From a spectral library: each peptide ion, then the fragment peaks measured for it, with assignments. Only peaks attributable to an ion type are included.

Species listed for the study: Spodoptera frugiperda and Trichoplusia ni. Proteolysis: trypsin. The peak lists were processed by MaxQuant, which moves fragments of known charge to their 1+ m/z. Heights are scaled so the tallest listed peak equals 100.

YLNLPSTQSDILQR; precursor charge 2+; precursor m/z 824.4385
    136.0759 9 <imm(Y)>
    175.1194 2 <y1>
    200.1398 5 <LN-CO internal>
    228.1346 3 <LN internal>
    249.1604 11 <a2>
    277.1549 13 <b2>
    391.1977 23 <b3>
    416.2617 2 <y3>
    504.2838 1 <b4>
    529.3458 4 <y4>
    731.4075 3 <y6>
    859.4576 1 <y7>
    1047.5378 9 <y9>
    1126.5996 2 <y10-H2O>
    1144.5961 100 <y10>
    1257.6852 7 <y11>
    1371.7268 7 <y12>
How sure: confident

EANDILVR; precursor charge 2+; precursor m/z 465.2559
    158.0925 5 <y1-NH3>
    173.0923 23 <a2>
    175.1192 42 <y1>
    183.0767 28 <b2-H2O>
    186.0873 5 <AN internal>
    201.0871 7 <b2>
    230.0773 9 <ND internal>
    257.1618 5 <y2-NH3>
    274.1876 46 <y2>
    287.1347 4 <a3>
    297.1190 23 <b3-H2O>
    343.1594 4 <NDI internal>
    370.2450 4 <y3-NH3>
    387.2716 100 <y3>
    412.1462 35 <b4-H2O>
    500.3560 53 <y4>
    615.3837 42 <y5>
    712.4026 7 <y6-NH3>
    729.4259 48 <y6>
    800.4637 9 <y7>
How sure: confident

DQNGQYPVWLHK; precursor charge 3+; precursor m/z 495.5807
    129.1022 3 <y1-H2O>
    136.0759 35 <imm(Y)>
    147.1127 5 <y1>
    159.0915 3 <imm(W)>
    169.1331 7 <PV-CO internal>
    186.0879 8 <GQ internal>
    197.1282 5 <PV internal>
    226.0824 5 <b2-H2O>
    227.0660 13 <b2-NH3>
    244.0931 18 <b2>
    251.1502 4 <LH internal>
    266.1618 9 <y2-H2O>
    284.1722 25 <y2>
    300.1302 13 <QNG internal>
    383.2086 9 <PVW internal>
    397.2555 12 <y3>
    398.1315 4 <b4-NH3>
    415.1584 8 <b4>
    437.2303 6 <WLH internal>
    526.1923 6 <b5-NH3>
    527.2773 2 <y8-NH3++>
    543.2181 4 <b5>
    583.3359 37 <y4>
    633.3514 9 <PVWLH internal>
    682.4041 17 <y5>
    689.2552 5 <b6-NH3>
    706.2770 5 <b6>
    779.4576 100 <y6>
    942.5207 30 <y7>
How sure: confident

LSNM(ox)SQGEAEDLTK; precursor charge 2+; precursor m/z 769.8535
    129.1026 3 <y1-H2O>
    130.0859 3 <y1-NH3>
    147.1129 12 <y1>
    173.1283 4 <a2>
    201.1234 3 <b2>
    202.0830 3 <SN internal>
    248.1602 27 <y2>
    262.0866 20 <NM(ox) internal>
    297.1532 6 <b3-H2O>
    315.1665 18 <b3>
    349.1163 8 <SNM(ox) internal>
    361.2450 14 <y3>
    462.2003 7 <b4>
    476.2737 20 <y4>
    605.3168 13 <y5>
    676.3492 31 <y6>
    805.3977 15 <y7>
    844.4100 6 <y8-H2O>
    862.4157 100 <y8>
    973.4552 21 <y9-NH3>
    990.4758 27 <y9>
    1077.5054 89 <y10>
    1224.5334 13 <y11>
How sure: confident